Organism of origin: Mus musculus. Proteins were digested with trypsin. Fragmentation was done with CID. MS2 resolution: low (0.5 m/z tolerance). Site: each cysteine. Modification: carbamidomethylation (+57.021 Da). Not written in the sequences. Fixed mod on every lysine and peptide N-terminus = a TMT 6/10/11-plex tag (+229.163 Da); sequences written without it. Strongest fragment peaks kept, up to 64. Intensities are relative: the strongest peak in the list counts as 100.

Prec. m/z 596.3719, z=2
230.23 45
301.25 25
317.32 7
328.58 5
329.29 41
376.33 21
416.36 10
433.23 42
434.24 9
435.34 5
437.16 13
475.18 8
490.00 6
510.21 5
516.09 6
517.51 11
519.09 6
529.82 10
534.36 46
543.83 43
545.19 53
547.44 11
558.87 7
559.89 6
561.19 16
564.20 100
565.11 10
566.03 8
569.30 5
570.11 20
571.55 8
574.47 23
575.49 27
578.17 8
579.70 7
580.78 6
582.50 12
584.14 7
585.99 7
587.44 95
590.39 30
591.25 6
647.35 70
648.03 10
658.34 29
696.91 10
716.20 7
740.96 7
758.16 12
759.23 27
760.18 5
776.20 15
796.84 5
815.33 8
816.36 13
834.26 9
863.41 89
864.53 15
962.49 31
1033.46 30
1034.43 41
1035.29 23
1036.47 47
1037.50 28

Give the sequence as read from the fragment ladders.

A neutral mass of 1190.729 Da follows from the precursor at m/z 596.3719 with charge 2+.

y ladder from the C-terminus, baseline water + proton = 19.018:
y1 376.33: +357.31 = K(+229.16)
y2 433.23: +56.90 = G
y3 534.36: +101.13 = T
y4 647.35: +112.99 = L/I
y5 776.20: +128.85 = E
y6 863.41: +87.21 = S
How far from the last y ion to MH+? 328.33 = V with the terminal +229.16

b series read N-terminus first; origin at a proton (1.007):
b1 329.29: +328.28 = V with the terminal +229.16
b2 416.36: +87.07 = S
b3 545.19: +128.83 = E
b4 658.34: +113.15 = L/I
b6 816.36: +158.02 = a gap, perhaps A + S, or G + T
Last b ion to whole peptide (MH+, less water): 357.37 = K(+229.16)

So the match is VSELTGK, and its mass works out to 1190.728 Da. The mass differences alone cannot distinguish L from I.

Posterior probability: 99%
Peaks accounted for: precursor-H2O²⁺ = 587.44, y6 = 863.41, y4 = 647.35, b3 = 545.19, y3 = 534.36, y2 = 433.23, b1 = 329.29, b4 = 658.34, a1 = 301.25, y1 = 376.33, y5 = 776.20, y6+i = 864.53, b6 = 816.36, b2 = 416.36, y2+i = 434.24